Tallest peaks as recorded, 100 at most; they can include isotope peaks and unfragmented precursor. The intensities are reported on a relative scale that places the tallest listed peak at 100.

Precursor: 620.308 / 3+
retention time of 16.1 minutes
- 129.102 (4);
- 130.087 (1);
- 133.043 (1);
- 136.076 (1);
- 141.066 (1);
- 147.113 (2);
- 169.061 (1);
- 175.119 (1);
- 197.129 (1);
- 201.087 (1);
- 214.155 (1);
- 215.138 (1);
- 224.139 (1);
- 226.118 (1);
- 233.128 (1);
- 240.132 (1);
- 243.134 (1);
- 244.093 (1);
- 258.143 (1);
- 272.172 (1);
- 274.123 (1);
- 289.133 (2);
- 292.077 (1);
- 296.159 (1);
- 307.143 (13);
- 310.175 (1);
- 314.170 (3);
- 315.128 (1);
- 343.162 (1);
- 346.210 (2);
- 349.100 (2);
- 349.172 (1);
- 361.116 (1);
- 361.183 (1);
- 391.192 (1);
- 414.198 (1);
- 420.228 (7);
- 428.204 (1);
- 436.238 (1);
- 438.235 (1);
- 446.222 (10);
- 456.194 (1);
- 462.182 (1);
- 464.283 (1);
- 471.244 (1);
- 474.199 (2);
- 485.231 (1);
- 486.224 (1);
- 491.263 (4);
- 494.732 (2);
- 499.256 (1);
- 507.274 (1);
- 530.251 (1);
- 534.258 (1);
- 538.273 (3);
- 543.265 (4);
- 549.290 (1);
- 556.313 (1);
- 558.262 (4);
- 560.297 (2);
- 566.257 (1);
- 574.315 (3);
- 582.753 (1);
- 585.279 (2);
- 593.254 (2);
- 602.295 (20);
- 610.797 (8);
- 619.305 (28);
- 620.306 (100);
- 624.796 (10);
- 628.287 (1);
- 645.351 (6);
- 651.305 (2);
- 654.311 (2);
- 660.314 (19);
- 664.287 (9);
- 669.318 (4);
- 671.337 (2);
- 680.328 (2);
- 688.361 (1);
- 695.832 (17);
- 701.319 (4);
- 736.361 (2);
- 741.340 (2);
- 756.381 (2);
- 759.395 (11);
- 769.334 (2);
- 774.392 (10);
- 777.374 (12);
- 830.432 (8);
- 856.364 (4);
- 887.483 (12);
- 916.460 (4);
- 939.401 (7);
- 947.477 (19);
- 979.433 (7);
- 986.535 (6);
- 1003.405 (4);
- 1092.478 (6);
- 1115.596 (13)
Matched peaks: 147.11 -> y1+ +K; 349.17 -> y3+ +SD; 446.22 -> y4+ +P; 574.32 -> y5+ +K; 645.35 -> y6+ +A; 774.39 -> y7+ +E; 887.48 -> y8+ +I; 986.54 -> y9+ +V; 1115.60 -> y10+ +E; 129.10 -> y1-H2O+; 130.09 -> y1-NH3+; 428.20 -> y4-H2O+; 556.31 -> y5-H2O+; 314.17 -> y6-H2O++; 756.38 -> y7-H2O+; 549.29 -> y10-H2O++; 169.06 -> b2-NH3+; 620.31 -> precursor+++
ID: ANDSNEIEVIEAKPSDK - near certain
Calculated mass: 1857.8956 Da | Intensity explained: 36% | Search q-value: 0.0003 | Observed mass: 1857.902 Da | Order not shown by the fragments: A1-I7, S15-D16

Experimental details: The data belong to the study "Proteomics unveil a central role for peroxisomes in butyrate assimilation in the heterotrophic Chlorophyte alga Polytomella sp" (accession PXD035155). organism=Polytomella sp. SAG 198.80. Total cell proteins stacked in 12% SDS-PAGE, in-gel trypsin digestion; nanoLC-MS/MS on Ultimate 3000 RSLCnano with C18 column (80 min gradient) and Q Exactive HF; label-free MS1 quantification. Sample conditions: strain: SAG 198.80; material: cells; medium: HBP medium with butyrate (1 gC/L); time: exponential growth phase. The sample was digested using trypsin. Spectrometer: Q Exactive HF.